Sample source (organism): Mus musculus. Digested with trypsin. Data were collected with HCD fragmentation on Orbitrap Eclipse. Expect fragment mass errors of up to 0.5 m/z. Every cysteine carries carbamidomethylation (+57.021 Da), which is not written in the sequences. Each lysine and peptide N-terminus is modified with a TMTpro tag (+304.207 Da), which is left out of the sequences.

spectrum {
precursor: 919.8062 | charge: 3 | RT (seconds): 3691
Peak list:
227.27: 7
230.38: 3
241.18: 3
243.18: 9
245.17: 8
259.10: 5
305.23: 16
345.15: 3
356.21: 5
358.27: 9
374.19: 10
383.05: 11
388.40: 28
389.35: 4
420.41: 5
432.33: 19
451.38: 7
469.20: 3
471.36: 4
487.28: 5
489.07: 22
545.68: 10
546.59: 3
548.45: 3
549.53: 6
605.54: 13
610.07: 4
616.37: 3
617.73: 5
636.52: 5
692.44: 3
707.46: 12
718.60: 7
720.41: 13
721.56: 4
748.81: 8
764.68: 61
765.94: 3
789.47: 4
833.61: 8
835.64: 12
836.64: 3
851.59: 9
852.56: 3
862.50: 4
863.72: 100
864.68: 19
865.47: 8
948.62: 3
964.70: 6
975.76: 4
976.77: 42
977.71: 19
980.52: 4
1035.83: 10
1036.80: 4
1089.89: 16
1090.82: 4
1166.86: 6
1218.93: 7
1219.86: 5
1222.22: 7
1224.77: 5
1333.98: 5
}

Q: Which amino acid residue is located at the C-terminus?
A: L/I = leucine or isoleucine.

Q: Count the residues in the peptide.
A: Length: 20 residues.

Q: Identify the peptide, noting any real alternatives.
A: DESAGVILEDEEMDGDKLAI [99%]

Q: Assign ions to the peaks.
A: y4 748.81 | y7 1035.83 | y8 1166.86 | b1 420.41 | b2 549.53 | b3 636.52 | b4 707.46 | b5 764.68 | b5^2 383.05 | b7 976.77 | b7^2 489.07 | b8 1089.89 | b8^2 545.68 | b9 1218.93 | b10 1333.98 | y5^2 or b6^2 432.33 | y5 or b6 863.72 | b7 isotope 977.71 | y7 isotope 1036.80 | b8 isotope 1090.82 | b9 isotope 1219.86

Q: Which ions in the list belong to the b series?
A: b1, b2, b3, b4, b5, b7, b8, b9 and b10.